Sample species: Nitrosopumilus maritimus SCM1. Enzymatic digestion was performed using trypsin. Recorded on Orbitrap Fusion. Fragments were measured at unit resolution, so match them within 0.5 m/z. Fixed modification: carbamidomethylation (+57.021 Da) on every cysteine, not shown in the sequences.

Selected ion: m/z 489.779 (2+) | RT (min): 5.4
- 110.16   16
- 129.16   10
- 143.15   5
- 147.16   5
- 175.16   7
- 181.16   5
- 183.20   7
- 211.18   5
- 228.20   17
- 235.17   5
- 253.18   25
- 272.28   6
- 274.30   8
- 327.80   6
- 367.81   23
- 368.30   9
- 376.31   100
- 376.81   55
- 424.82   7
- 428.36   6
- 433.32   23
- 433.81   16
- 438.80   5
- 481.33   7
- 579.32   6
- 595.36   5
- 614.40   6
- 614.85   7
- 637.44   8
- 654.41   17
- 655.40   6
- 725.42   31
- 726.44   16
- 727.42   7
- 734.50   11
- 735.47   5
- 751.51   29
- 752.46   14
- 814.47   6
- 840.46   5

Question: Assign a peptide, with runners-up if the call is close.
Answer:
1) INPPERPR	99%

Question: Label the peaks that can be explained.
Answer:
| m/z | ion |
|---|---|
| 175.16 | y1 |
| 272.28 | y2 |
| 428.36 | y3 |
| 654.41 | y5 |
| 327.80 | y5++ |
| 751.51 | y6 |
| 376.31 | y6++ |
| 433.32 | y7++ |
| 228.20 | b2 |
| 637.44 | y5-NH3 |
| 734.50 | y6-NH3 |
| 211.18 | b2-NH3 |
| 655.40 | y5 M+1 |
| 735.47 | y6-NH3 M+1 |
| 752.46 | y6 M+1 |

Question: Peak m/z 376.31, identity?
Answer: Ion: y6++. m/z: 376.31. Corresponds to the last 6 residues (PPERPR), charge 2+.

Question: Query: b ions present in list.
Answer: b2.